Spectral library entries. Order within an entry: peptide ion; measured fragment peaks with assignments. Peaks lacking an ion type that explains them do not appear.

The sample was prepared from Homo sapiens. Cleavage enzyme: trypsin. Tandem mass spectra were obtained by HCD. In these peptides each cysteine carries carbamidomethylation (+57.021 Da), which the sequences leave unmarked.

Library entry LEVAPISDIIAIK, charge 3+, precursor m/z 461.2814
• 129.103:25% (y1-H2O)
• 130.087:19% (y1-NH3)
• 147.113:38% (y1)
• 157.133:16% (internal IA-CO)
• 183.150:42% (internal PI-CO)
• 185.130:16% (internal IA)
• 201.124:16% (internal IS)
• 203.067:14% (internal SD)
• 211.145:16% (internal PI)
• 215.140:19% (a2)
• 229.119:14% (internal EV)
• 243.134:61% (b2)
• 260.196:46% (y2)
• 298.210:14% (internal IIA)
• 316.151:37% (internal ISD)
• 331.234:38% (y3)
• 342.203:76% (b3)
• 385.243:11% (a4)
• 413.243:100% (b4)
• 429.234:19% (internal ISDI)
• 444.319:61% (y4)
• 482.300:12% (a5)
• 510.294:35% (b5)
• 557.401:29% (y5)
• 672.429:26% (y6)
• 759.471:91% (y7)
Est. probability: 99%

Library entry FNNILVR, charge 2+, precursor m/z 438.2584
• 112.087:1% (imm. R-NH3)
• 120.081:100% (imm. F)
• 158.093:3% (y1-NH3)
• 175.119:19% (y1)
• 185.165:2% (internal LV-CO)
• 200.140:4% (internal NI-CO)
• 213.160:2% (internal LV)
• 228.134:3% (internal NI)
• 229.093:4% (internal NN)
• 234.124:4% (a2)
• 245.093:9% (b2-NH3)
• 257.161:3% (y2-NH3)
• 262.119:18% (b2)
• 274.188:11% (y2)
• 341.220:2% (internal NIL)
• 342.177:2% (internal NNI)
• 359.137:3% (b3-NH3)
• 370.245:3% (y3-NH3)
• 376.162:4% (b3)
• 387.272:29% (y3)
• 500.354:14% (y4)
• 597.373:4% (y5-NH3)
• 614.399:41% (y5)
• 711.413:10% (y6-NH3)
• 728.441:28% (y6)
Est. probability: 99%

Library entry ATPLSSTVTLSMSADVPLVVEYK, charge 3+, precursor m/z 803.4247
• 102.055:7% (imm. E)
• 104.053:23% (imm. M)
• 129.103:12% (y1-H2O)
• 136.076:16% (imm. Y)
• 145.097:12% (a2)
• 147.081:11% (y2-NH3^2+)
• 147.113:12% (y1)
• 173.092:18% (b2)
• 252.135:8% (b3-H2O)
• 274.104:8% (internal SAD)
• 292.169:5% (y2-H2O)
• 298.178:7% (internal PLS)
• 310.176:10% (y2)
• 310.213:24% (internal VPL)
• 409.281:9% (internal VPLV)
• 421.205:8% (y3-H2O)
• 424.251:15% (y7^2+)
• 439.221:10% (y3)
• 452.249:6% (b5-H2O)
• 538.297:20% (y4)
• 585.325:9% (internal PLSSTV)
• 637.356:14% (y5)
• 640.324:8% (b7-H2O)
• 739.399:12% (b8-H2O)
• 750.451:8% (y6)
• 840.453:6% (b9-H2O)
• 847.495:100% (y7)
• 946.562:14% (y8)
• 1061.586:20% (y9)
• 1132.630:18% (y10)
• 1219.655:16% (y11)
• 1220.654:17% (y11 isotope)
• 1444.707:14% (b15-H2O)
Est. probability: 99%

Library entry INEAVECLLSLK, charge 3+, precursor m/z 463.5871
• 102.055:100% (imm. E)
• 129.102:48% (y1-H2O)
• 130.087:27% (y1-NH3)
• 133.043:67% (imm. C(cam))
• 147.113:91% (y1)
• 228.134:45% (b2)
• 260.197:37% (y2)
• 315.129:60% (internal NEA)
• 347.229:81% (y3)
• 357.176:66% (b3)
• 414.198:39% (internal NEAV)
• 428.215:88% (b4)
• 460.313:96% (y4)
• 474.236:22% (internal CLLS)
• 527.281:32% (b5)
• 573.396:78% (y5)
• 716.399:22% (y6-NH3)
• 733.429:55% (y6)
Est. probability: 99%